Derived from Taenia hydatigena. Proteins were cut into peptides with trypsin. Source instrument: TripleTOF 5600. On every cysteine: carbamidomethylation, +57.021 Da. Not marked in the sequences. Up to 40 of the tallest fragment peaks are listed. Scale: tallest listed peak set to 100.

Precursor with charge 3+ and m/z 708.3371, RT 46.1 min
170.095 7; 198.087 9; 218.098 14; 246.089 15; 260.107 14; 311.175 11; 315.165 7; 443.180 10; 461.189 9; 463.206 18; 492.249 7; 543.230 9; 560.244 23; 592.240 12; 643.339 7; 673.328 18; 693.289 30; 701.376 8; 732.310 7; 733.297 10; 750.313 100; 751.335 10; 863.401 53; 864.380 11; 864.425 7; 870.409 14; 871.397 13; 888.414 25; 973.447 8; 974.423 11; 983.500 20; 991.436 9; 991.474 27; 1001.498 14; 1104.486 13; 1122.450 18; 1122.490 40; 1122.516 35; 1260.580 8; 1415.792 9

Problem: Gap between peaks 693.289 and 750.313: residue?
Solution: Observed 57.024, residue mass 57.021, matched to glycine (G).

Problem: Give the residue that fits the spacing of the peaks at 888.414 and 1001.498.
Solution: The residue matching the gap of 113.084 is leucine or isoleucine (L/I), residue mass 113.084.

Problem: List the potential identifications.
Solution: NMSQVINTIMQLGTECQR
P(correct): 99%

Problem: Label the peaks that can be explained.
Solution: {"a2": 218.10, "b2": 246.09, "internal SQV": 315.17, "y3": 463.21, "b5": 560.24, "y4": 592.24, "b6": 673.33, "y5": 693.29, "y6-H2O": 732.31, "y6-NH3": 733.30, "y6": 750.31, "y7": 863.40, "b8-H2O": 870.41, "b8-NH3": 871.40, "b8": 888.41, "y8-H2O": 973.45, "y8-NH3": 974.42, "b9-H2O": 983.50, "y8": 991.44, "b9": 1001.50, "y9-H2O": 1104.49, "y9": 1122.49, "b11": 1260.58}

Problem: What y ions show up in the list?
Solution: y3, y4, y5, y6, y7, y8 and y9.

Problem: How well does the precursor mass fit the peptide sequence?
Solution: That is an error of -3.5 ppm, since the calculated m/z is 708.3396.

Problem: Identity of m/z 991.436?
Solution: The signal at m/z 991.436 corresponds to y8, namely the last 8 residues (QLGTECQR), charge 1+.

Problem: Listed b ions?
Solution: b2, b5, b6, b8, b9 and b11.